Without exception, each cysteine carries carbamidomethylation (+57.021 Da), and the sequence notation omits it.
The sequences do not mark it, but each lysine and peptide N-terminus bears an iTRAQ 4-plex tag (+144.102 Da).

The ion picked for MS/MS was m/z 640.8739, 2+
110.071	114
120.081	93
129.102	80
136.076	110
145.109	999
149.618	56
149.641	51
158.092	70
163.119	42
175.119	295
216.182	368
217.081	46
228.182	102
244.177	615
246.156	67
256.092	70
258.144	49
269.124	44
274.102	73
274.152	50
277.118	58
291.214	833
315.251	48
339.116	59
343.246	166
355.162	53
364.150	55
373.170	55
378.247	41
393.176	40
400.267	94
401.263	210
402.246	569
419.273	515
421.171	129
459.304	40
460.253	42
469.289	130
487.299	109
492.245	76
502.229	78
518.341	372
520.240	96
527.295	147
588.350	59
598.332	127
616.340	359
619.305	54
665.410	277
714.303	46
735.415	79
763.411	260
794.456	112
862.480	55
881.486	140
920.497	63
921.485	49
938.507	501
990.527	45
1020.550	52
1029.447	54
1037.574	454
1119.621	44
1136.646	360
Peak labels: 145.109 -> intact tag, 291.214 -> y1, 244.177 -> b1, 402.246 -> y2-NH3, 419.273 -> y2, 938.507 -> y7, 1037.574 -> y8, 518.341 -> y3, 216.182 -> a1, 616.340 -> b5, 665.410 -> y4, 763.411 -> b6, 401.263 -> y2-H2O, 343.246 -> b2, 881.486 -> y6, 469.289 -> b4-H2O, 421.171 -> internal-GSEF, 598.332 -> b5-H2O, 794.456 -> y5, 487.299 -> b4, 400.267 -> b3, 120.081 -> Imm-F, 735.415 -> a6, 274.102 -> internal-GSE, 256.092 -> internal-GSE-H2O, 920.497 -> y7-H2O, 588.350 -> a5, 277.118 -> internal-EF, 373.170 -> internal-VGSE, 862.480 -> b7, 364.150 -> internal-SEF, 1020.550 -> y8-NH3, 921.485 -> y7-NH3, 315.251 -> a2, 217.081 -> internal-SE, 990.527 -> b8, 459.304 -> a4
Peptide call: VVGSEFVQK
Confidence: 99%
Other contenders: none
PTMs: only the fixed ones | Precursor error: -3.7 ppm | Explained intensity: 78% | Cleavages seen: 8 of 8 | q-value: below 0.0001 | Measured neutral mass: 1279.733 Da | Residues whose order the peaks leave open: none

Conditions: The sample under study is from Mus musculus. Sample conditions: material: sperm; itraq mix: Cmtm4 knockout and wild type. Enzyme: trypsin. The instrument was Q Exactive.